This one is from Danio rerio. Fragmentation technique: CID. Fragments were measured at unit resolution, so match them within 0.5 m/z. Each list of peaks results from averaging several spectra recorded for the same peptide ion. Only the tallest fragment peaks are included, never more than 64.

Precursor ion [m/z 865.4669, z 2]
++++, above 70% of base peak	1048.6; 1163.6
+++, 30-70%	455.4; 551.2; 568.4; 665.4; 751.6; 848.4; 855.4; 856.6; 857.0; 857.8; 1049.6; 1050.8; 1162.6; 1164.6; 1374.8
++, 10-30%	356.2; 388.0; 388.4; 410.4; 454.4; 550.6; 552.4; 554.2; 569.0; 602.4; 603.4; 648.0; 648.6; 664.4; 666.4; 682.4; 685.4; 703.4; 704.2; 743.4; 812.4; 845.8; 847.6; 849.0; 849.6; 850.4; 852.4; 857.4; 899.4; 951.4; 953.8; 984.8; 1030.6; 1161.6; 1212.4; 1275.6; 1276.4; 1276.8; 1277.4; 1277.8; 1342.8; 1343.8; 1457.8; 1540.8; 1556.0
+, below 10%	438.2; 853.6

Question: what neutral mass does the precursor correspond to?
Neutral mass: 1728.919 Da; formula: (m/z − 1.00728) × 2.

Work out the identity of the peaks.
388.4: y3
602.4: y5
703.4: y6
850.4: y7
951.4: y8
1048.6: y9
1162.6: y10
1275.6: y11
1374.8: y12
356.2: b3
455.4: b4
568.4: b5
682.4: b6
1342.8: b12
1556.0: b14
685.4: y6-H2O
1030.6: y9-H2O
438.2: b4-NH3
664.4: b6-H2O
665.4: b6-NH3
666.4: b6-NH3 iso1
1049.6: y9 iso1
1276.4: y11 iso1
1343.8: b12 iso1

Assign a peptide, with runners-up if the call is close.
NLQVLNPTM(ox)TTLNVR [99%]

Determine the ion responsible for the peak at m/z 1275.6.
m/z 1275.6 is due to y11, that is, the last 11 residues (LNPTMTTLNVR), charge 1+.

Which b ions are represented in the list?
b3, b4, b5, b6, b12 and b14.

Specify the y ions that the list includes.
y3, y5, y6, y7, y8, y9, y10, y11 and y12.